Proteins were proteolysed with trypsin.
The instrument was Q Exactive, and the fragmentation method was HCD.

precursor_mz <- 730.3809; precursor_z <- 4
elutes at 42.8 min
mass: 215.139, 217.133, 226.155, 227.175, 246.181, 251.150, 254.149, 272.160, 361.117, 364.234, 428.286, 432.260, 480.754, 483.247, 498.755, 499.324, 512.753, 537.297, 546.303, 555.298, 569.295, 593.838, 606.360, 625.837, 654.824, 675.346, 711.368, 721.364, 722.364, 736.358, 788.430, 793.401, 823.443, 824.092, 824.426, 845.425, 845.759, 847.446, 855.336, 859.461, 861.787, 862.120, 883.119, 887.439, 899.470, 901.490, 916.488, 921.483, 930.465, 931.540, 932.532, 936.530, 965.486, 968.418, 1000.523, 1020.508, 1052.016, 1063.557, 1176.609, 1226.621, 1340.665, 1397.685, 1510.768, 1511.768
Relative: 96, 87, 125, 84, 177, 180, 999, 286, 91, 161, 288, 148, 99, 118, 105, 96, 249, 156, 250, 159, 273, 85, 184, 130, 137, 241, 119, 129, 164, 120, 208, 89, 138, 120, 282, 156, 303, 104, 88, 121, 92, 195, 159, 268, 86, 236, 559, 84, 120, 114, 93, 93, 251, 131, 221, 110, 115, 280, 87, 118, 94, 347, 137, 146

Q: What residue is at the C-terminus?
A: Lysine, symbol K.

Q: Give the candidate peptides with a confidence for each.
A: GTILSGM[Oxidation]RPTGALHLGNYFGALENWVK (prob. 99%)

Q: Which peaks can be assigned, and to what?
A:
215.139 TI internal
227.175 IL internal
246.181 y2
251.150 LH internal
254.149 b3-H2O
272.160 b3
364.234 LHL internal
432.260 y3
546.303 y4
675.346 y5
788.430 y6
845.425 y23(3+)
845.759 y23(3+) isotope
859.461 y7
883.119 y24(3+)
899.470 y8-NH3
916.488 y8
1063.557 y9
1226.621 y10
1340.665 y11
1397.685 y12
1510.768 y13
1511.768 y13 isotope

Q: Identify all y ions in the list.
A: y2, y3, y4, y5, y6, y7, y8, y9, y10, y11, y12, y13, y23 and y24.

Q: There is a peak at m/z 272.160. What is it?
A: m/z 272.160, ion b3, the first 3 residues (GTI), charge 1+.

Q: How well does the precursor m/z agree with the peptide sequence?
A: Since the calculated m/z is 730.3800, the error works out to +1.2 ppm.

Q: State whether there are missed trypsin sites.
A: No, none.